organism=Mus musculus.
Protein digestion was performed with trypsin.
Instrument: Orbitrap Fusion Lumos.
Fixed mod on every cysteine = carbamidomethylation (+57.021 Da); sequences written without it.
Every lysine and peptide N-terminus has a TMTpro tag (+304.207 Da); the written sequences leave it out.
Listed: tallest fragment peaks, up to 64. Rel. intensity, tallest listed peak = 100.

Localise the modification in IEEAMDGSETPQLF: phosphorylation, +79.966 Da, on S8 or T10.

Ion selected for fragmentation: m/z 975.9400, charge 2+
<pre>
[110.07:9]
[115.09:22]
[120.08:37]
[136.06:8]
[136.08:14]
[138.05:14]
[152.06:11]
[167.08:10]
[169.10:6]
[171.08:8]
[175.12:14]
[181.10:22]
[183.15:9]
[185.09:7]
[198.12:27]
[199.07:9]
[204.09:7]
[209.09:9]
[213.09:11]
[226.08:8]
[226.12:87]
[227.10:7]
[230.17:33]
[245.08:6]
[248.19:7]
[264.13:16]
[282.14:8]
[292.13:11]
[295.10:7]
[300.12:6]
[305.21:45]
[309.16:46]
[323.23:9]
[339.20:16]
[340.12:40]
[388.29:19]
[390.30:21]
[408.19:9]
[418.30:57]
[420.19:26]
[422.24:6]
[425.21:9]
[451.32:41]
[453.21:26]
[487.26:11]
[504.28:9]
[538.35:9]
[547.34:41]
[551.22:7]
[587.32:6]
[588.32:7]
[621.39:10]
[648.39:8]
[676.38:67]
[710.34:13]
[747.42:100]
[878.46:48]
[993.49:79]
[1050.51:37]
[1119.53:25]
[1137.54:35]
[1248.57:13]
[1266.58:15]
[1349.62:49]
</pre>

The modification must be on T10, not on S8, to fit b8 at 1137.54 and b9 at 1266.58. The modification is on T10: IEEAMDGSET(ph)PQLF.

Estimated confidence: 99%
Fragment annotation:
mz,ion
120.08,imm. F
198.12,PQ-CO internal
226.12,PQ internal
305.21,intact tag
339.20,PQL internal
390.30,a1
418.30,b1
487.26,y4-NH3
504.28,y4
547.34,b2
587.32,y5-H3PO4
648.39,a3
676.38,b3
747.42,b4
878.46,b5
993.49,b6
1050.51,b7
1119.53,b8-H2O
1137.54,b8
1248.57,b9-H2O
1266.58,b9
1349.62,b10-H3PO4